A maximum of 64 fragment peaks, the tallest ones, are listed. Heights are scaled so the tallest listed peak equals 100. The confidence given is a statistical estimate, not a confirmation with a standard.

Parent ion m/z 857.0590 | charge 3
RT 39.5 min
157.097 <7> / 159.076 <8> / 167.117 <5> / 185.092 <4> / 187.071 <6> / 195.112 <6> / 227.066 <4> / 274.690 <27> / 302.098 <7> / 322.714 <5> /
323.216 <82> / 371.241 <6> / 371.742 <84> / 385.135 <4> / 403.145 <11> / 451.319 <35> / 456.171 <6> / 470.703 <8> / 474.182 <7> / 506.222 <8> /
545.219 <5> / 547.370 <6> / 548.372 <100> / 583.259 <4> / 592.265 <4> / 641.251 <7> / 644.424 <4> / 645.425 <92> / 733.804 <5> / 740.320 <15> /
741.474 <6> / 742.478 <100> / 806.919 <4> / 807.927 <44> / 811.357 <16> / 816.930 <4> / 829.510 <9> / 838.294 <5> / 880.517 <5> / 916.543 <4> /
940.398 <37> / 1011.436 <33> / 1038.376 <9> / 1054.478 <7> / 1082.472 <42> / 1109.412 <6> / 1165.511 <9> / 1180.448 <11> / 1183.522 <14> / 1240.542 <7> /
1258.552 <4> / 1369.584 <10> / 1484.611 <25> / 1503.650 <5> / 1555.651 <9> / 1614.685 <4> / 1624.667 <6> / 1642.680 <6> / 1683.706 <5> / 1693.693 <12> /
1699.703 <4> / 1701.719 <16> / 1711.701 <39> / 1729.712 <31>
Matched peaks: 742.478 (y4); 548.372 (y2); 645.425 (y3); 371.742 (y4++); 323.216 (y3++); 1082.472 (b10-H3PO4); 940.398 (b8-H3PO4); 451.319 (y1); 1011.436 (b9-H3PO4); 1729.712 (b17-H3PO4); 274.690 (y2++); 1484.611 (b14-H3PO4); 811.357 (b7-H3PO4); 740.320 (b6-H3PO4); 1183.522 (b11-H3PO4); 403.145 (internal TGED); 1180.448 (b10); 1369.584 (b13-H3PO4); 829.510 (y5); 1555.651 (b15-H3PO4); 1038.376 (b8); 506.222 (b9-H3PO4++); 470.703 (b8-H3PO4++); 159.076 (internal TG); 157.097 (internal SP-CO); 641.251 (b11++); 302.098 (internal GED); 1240.542 (b12-H3PO4); 187.071 (internal GE); 195.112 (internal PP); 1109.412 (b9); 1642.680 (b16-H3PO4); 167.117 (internal PP-CO); 838.294 (b6); 185.092 (internal SP); 916.543 (y6); 227.066 (b2-H3PO4); 592.265 (b11-H3PO4++)
Hits:
- [+42.0106]-S[+79.9663]DEREVAEAATGEDASSPPPK[+304.2071], probability 99%
Modified residues: acetylation on the N-terminus, phosphorylation on S1 and a TMTpro tag on K21; Calculated monoisotopic mass: 2568.1553 Da; Mass error: -0.1 ppm; Protein match: Synaptic vesicle membrane protein VAT-1 homolog (VAT1, Q99536); Observed mass: 2568.155 Da; Order not fixed by the main ion series: S1-V6, A7-E8, G12-A15

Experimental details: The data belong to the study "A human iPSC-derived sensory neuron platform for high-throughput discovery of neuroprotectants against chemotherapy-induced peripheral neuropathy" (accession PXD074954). Sample: Homo sapiens. Sample conditions: run type: fraction series; extract: Fe-NTA phosphopeptide enrichment; fraction: 17. The enzyme used for digestion was trypsin. Spectra were recorded on Orbitrap Ascend using HCD fragmentation.